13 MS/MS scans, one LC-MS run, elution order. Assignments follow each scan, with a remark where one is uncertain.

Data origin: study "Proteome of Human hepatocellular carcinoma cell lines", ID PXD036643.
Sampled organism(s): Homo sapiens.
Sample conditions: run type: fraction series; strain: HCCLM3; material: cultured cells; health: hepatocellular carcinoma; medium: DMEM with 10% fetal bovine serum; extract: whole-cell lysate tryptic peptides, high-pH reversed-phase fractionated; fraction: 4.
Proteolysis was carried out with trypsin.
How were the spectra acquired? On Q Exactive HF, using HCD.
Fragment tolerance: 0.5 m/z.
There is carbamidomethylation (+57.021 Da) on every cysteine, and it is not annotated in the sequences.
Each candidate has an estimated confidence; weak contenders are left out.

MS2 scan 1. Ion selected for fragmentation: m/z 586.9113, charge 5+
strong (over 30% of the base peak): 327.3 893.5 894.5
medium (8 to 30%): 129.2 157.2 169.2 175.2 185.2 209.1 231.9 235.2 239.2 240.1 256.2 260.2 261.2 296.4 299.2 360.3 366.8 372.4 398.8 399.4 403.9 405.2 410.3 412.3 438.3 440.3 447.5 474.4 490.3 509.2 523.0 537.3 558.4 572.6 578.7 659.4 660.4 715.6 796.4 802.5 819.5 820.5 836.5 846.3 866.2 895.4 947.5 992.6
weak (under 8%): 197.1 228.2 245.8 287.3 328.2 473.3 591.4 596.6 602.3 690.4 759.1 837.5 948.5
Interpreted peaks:
893.5: y8
659.4: y6
398.8: y7(2+)
819.5: b7
447.5: y8(2+)
846.3: y17(2+)
296.4: b5(2+)
796.4: y7
239.2: b2-NH3
572.6: b10(2+)
410.3: b7(2+)
947.5: b8
992.6: y9 or y20(2+)
523.0: b9(2+)
175.2: y1
490.3: b4
802.5: y16(2+)
474.4: b8(2+)
256.2: b2
866.2: b17(2+)
820.5: b7 isotope
660.4: y6 isotope
715.6: y14(2+)
157.2: y1-H2O
473.3: b4-NH3
690.4: b6
228.2: a2
591.4: b5
759.1: y15(2+)
948.5: b8 isotope
602.3: y5
245.8: b4(2+)
Candidate: VRPHTVEKPVPSSSGGDAHVPHGSQVIR (99%)
PTMs: none | Species: Homo sapiens

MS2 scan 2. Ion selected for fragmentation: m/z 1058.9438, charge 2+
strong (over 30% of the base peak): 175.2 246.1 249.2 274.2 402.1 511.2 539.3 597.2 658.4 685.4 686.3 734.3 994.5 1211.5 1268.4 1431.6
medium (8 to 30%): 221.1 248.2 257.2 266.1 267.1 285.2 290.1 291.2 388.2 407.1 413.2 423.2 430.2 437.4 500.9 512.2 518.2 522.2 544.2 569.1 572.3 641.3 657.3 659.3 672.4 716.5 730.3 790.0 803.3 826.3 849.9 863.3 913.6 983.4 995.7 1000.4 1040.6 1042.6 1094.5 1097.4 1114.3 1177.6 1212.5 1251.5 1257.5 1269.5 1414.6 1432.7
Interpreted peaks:
1268.4: y10
246.1: a2
734.3: y5
1431.6: y11
402.1: b3
175.2: y1
539.3: b4
274.2: b2
1211.5: y9
511.2: a4
597.2: y4
686.3: b5
658.4: a5
1432.7: y11 isotope
1000.4: y7
1414.6: y11-NH3
716.5: y11(2+)
1269.5: y10 isotope
863.3: y6
1097.4: y8-NH3
1251.5: y10-NH3
790.0: y12(2+)
290.1: y2
522.2: b4-NH3
1212.5: y9 isotope
1114.3: y8
983.4: y7-NH3
913.6: y14-H2O(2+)
Candidate: CLQHFYGPNHEHCFN[+0.9840]R (99%)
PTMs: deamidation on N15 | Species: Homo sapiens

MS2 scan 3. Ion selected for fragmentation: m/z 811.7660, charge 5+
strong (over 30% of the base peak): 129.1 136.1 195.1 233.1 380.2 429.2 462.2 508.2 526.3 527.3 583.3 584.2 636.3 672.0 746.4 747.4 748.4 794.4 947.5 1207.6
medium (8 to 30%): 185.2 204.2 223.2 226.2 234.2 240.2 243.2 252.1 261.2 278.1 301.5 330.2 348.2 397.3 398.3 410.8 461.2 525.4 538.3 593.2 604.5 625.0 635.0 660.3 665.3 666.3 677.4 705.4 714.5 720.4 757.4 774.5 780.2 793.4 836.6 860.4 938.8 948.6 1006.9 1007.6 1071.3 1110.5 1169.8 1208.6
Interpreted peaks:
526.3: y5
136.1: immonium Y
583.3: y6
1207.6: y11
429.2: y4
508.2: b5
672.0: b19(3+)
636.3: b6
947.5: y9
380.2: b4
195.1: b2
746.4: y7
129.1: y1-H2O
527.3: y5 isotope
714.5: b20(3+)
1208.6: y11 isotope
1071.3: b20(2+)
604.5: y11(2+)
705.4: a7
204.2: y2
410.8: b8(2+)
1110.5: y10
860.4: y8
1006.9: b19(2+)
593.2: b12(2+)
252.1: b3
948.6: y9 isotope
Candidate: HGGQQKPSYGSGYQSHQGQQQSYNQSPYSNYGPPQGK (99%)
PTMs: none | Species: Homo sapiens

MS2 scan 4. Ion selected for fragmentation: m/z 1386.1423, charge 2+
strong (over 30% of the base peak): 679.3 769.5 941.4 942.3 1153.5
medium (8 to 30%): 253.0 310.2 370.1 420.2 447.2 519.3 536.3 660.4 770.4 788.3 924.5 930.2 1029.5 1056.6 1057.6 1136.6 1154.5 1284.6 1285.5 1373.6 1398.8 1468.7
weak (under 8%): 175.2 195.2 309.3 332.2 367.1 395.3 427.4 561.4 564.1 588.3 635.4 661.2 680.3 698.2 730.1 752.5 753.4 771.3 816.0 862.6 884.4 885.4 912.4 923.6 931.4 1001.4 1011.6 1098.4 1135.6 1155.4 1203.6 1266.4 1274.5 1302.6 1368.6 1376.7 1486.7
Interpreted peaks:
769.5: y7
941.4: y9
1153.5: y11
942.3: y9 isotope
679.3: b6
770.4: y7 isotope
1056.6: y10
1154.5: y11 isotope
1029.5: b9
370.1: b3
930.2: b8
1468.7: y14 or b14-H2O
1284.6: y12
420.2: y4
924.5: y9-NH3
1057.6: y10 isotope
788.3: a7
1373.6: b13
536.3: a5
1136.6: y11-NH3
519.3: y5
175.2: y1
680.3: b6 isotope
1203.6: b11
1135.6: y11-H2O
912.4: b8-H2O
1486.7: b14
1376.7: p-H2O(2+)
752.5: y7-NH3
1274.5: a12
923.6: y9-H2O
884.4: y8
1001.4: a9
1098.4: b10-H2O
564.1: b5
1011.6: b9-H2O
427.4: b4
1302.6: b12
Candidate: TMHGHDHNVSSVAIMPN[+0.9840]GDHIVSASR via the M+1 peak (90%)
PTMs: deamidation on N17 | Species: Homo sapiens

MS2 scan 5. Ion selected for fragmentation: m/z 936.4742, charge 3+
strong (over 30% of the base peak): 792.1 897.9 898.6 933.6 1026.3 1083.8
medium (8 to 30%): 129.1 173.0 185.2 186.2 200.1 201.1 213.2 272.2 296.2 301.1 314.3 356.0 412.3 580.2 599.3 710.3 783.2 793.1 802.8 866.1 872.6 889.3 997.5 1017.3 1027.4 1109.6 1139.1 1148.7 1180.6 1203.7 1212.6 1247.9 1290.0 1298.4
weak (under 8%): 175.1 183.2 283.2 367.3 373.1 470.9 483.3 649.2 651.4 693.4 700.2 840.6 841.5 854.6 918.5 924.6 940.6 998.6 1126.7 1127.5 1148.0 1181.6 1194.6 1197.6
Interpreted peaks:
792.1: y15(2+)
1026.3: y20(2+)
933.6: y18(2+)
897.9: y17(2+)
1083.8: y21(2+)
185.2: a2
213.2: b2
1298.4: y25(2+)
1247.9: y24(2+)
1180.6: y11-NH3
314.3: b3
1212.6: y23(2+)
1139.1: y22-H2O(2+)
272.2: y2
1109.6: y10-NH3
866.1: y25(3+)
997.5: y19(2+)
599.3: y17(3+) or y11(2+)
1017.3: y20-H2O(2+)
296.2: b3-H2O
710.3: y6
356.0: y6(2+)
1148.0: y22(2+)
693.4: y6-NH3
175.1: y1
367.3: b4-H2O
470.9: y8(2+)
1197.6: y11
1181.6: y11-NH3 isotope
940.6: y8
649.2: y12(2+)
Candidate: IVTAQEN[+0.9840]GKAPDGQTVAGEVMGPQRPR (98%)
PTMs: deamidation on N7 | Species: Homo sapiens

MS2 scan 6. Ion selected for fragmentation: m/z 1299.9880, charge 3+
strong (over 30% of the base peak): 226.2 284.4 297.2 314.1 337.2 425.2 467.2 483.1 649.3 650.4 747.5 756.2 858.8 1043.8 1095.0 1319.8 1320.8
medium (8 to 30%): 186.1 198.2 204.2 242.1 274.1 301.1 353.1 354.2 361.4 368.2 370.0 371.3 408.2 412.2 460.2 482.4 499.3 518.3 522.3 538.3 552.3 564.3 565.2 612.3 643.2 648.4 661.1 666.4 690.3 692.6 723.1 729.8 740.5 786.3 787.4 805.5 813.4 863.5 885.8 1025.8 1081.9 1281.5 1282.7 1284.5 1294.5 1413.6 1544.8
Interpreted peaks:
1319.8: y11
1320.8: y11 isotope
1095.0: y9
284.4: y2
612.3: y5
371.3: y3
186.1: b2
1544.8: y13
499.3: y4 or b5-H2O
301.1: b3
354.2: y3-NH3
1294.5: y23(2+)
863.5: y23(3+)
740.5: y6
1081.9: y19(2+)
Candidate: GQDSEQPQAQLQPEAQLHAPAQPQPQLQLQLQSHK via the M+1 peak (45%); GQDSEQPQAQLQPEAQLHAPAQ[+0.9840]PQPQLQLQLQSHK (5%)

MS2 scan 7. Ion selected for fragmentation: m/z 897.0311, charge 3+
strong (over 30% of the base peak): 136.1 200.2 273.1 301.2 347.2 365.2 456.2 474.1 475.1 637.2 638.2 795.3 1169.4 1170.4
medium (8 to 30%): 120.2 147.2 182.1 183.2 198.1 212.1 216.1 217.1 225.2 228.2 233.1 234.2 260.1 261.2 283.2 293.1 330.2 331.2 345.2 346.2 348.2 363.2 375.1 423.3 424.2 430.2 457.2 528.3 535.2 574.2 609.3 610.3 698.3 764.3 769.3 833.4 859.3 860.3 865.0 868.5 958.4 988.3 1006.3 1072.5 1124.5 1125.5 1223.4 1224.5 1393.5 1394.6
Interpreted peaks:
1169.4: y9
1170.4: y9 isotope
365.2: b3
347.2: b3-H2O
200.2: a2
136.1: immonium Y
795.3: y6
859.3: y21(3+) or b7-NH3
535.2: y4
528.3: b4
698.3: y5
1393.5: y11
182.1: y1
1072.5: y8
293.1: y2-H2O
1394.6: y11 isotope
228.2: b2
120.2: immonium F
958.4: y7
Candidate: NLHYFNSDSFASHPNYPYSDEY with a sodium ion in place of a proton (+21.982 Da); the site is not settled (90%)
Species: Homo sapiens

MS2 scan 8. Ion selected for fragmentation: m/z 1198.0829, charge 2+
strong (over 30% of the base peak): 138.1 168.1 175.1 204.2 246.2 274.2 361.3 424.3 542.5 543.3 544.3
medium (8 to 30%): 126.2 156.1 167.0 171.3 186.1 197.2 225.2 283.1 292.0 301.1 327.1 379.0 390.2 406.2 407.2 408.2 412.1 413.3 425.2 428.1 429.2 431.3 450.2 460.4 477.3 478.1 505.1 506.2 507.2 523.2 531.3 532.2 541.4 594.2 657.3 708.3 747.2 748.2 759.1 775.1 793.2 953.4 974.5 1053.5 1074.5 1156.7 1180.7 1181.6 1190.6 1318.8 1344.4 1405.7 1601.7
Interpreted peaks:
246.2: y2
424.3: b4
361.3: y3
175.1: y1
407.2: b4-NH3
406.2: b4-H2O
594.2: b6
505.1: b5-H2O
523.2: b5
531.3: y5
156.1: b2-NH3
747.2: y7
708.3: b7
974.5: y9 or b10-NH3
Candidate: N[+0.9840]GNHVANSPVSIMVVQSEIGDAR (65%); NGN[+0.9840]HVANSPVSIMVVQSEIGDAR (20%)
Localization is not certain.
Species: Homo sapiens

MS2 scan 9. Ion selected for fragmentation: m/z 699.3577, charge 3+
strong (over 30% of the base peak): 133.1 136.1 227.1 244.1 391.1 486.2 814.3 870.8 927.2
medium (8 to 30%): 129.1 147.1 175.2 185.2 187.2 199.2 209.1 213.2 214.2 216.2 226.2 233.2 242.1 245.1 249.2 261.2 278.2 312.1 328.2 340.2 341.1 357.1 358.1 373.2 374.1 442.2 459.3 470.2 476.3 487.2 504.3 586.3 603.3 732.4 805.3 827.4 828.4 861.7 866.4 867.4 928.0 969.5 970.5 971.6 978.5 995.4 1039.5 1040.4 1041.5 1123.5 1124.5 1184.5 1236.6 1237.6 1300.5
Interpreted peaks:
814.3: y13(2+)
486.2: y4
136.1: immonium Y
927.2: y15(2+)
870.8: y14(2+)
357.1: b3
1123.5: y9
340.2: b3-NH3
995.4: y8
261.2: y2
1124.5: y9 isotope
1236.6: y10
732.4: y12(2+)
866.4: y7
470.2: b4
147.1: y1
1237.6: y10 isotope
Candidate: DQLIYNLLKEEQTPQNK with a sodium ion in place of a proton (+21.982 Da); the site is not settled (90%)
Species: Homo sapiens

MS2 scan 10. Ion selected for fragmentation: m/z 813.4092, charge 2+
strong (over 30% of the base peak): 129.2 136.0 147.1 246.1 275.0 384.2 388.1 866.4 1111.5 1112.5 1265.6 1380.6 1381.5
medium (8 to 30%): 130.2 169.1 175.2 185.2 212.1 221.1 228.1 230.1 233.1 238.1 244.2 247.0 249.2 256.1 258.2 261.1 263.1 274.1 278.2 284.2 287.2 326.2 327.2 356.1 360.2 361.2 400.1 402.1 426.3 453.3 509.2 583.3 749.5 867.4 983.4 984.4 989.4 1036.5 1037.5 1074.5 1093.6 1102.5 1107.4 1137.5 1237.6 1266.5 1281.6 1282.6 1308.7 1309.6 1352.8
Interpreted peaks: no assignments
Candidate: not identified

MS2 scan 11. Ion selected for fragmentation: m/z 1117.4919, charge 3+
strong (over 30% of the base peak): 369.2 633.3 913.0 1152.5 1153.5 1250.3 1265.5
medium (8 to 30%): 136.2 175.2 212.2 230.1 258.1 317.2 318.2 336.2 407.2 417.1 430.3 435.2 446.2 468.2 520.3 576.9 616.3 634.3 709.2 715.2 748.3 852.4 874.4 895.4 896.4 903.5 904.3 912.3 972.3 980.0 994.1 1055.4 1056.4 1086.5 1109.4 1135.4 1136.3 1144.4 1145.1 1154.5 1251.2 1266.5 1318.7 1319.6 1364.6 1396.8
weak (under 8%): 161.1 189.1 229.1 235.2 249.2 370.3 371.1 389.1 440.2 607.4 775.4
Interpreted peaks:
1152.5: y10
1153.5: y10 isotope
633.3: y6
1250.3: y21(2+)
1265.5: y11
912.3: b16(2+)
895.4: y8
175.2: y1
634.3: y6 isotope
1266.5: y11 isotope
136.2: immonium Y
852.4: b8
994.1: b17(2+)
1396.8: y24(2+)
1055.4: y9
1318.7: y22(2+)
576.9: y10(2+)
748.3: y7
616.3: b6 or y6-NH3
446.2: b4
896.4: y8 isotope
1364.6: y12
1056.4: y9 isotope
317.2: b3
1144.4: y19(2+)
903.5: b16-H2O(2+)
715.2: b7
229.1: y2-NH3
189.1: b2
161.1: a2
Candidate: GMQELGVHPDQETYTDYVIPCFDSVNSAR, carrying a sodium ion in place of a proton (+21.982 Da) at an undetermined site (90%)
Species: Homo sapiens

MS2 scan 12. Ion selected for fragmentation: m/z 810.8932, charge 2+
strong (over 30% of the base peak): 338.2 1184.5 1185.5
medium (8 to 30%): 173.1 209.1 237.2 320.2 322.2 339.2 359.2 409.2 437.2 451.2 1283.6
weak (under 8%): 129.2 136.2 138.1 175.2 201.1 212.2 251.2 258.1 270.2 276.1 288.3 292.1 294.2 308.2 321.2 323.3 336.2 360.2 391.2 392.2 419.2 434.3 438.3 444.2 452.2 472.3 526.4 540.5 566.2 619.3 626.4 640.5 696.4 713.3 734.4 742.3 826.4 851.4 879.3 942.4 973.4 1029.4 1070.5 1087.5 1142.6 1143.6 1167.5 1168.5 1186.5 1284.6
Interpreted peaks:
338.2: b3
1184.5: y9
1185.5: y9 isotope
320.2: b3-H2O
451.2: y3
173.1: a2
322.2: y2
437.2: b4
409.2: a4
1283.6: y10
175.2: y1
201.1: b2
1284.6: y10 isotope
1167.5: y9-NH3
1142.6: a10
713.3: y5
1087.5: y8
1168.5: y9-NH3 isotope
452.2: y3 isotope
566.2: y4
419.2: b4-H2O
973.4: y7
826.4: y6
438.3: b4 isotope
434.3: y3-NH3
1070.5: y8-NH3
Candidate: EAHVPNFIFDEFR (99%)
PTMs: none | Species: Homo sapiens

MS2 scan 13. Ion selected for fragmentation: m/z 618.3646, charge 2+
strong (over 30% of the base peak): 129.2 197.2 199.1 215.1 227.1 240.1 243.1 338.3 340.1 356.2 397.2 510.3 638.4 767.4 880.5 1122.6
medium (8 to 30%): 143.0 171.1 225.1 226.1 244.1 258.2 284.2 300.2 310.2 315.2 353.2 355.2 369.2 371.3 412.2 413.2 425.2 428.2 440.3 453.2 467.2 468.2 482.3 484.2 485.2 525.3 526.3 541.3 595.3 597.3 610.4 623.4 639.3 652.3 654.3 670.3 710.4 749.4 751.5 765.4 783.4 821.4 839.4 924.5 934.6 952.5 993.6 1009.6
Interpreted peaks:
227.1: b2
129.2: y1-H2O
880.5: y7
356.2: b3
199.1: a2
1122.6: y9
338.3: b3-H2O
1009.6: y8
413.2: y3
597.3: b5
710.4: b6
484.2: b4
639.3: y5
467.2: b4-NH3
526.3: y4
Candidate: LIEKLIIDEK, carrying a sodium ion in place of a proton (+21.982 Da) at an undetermined site (90%)
Species: Homo sapiens